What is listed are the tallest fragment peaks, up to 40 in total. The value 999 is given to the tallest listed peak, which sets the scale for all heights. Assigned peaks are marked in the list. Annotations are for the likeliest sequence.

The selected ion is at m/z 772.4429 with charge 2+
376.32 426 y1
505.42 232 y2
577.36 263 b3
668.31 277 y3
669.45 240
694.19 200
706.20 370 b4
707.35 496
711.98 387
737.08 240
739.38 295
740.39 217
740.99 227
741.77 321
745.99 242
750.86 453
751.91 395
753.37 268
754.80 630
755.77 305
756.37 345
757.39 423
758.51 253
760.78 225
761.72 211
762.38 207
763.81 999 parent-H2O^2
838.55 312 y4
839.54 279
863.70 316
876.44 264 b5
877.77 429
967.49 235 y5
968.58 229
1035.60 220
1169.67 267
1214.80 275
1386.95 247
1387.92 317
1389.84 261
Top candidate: [TMT6plex]-TFVEK[Acetyl]YEK[TMT6plex]
Probability: 0.99
Theoretical neutral mass: 1542.8699 Da
Bonds covered: 5 of 7
Protein match: Hsp90 co-chaperone Cdc37 (CDC37, Q16543)
Location: 150-157
Taxon: Homo sapiens
Observed mass: 1542.871 Da
Order not fixed by the main ion series: T1-V3

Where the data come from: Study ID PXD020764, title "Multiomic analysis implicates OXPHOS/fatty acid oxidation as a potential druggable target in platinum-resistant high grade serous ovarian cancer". Taxonomy: Homo sapiens. The protease here was trypsin. The instrument in this experiment was Orbitrap Fusion; ions were fragmented by CID. MS2 resolution: low (0.5 m/z tolerance).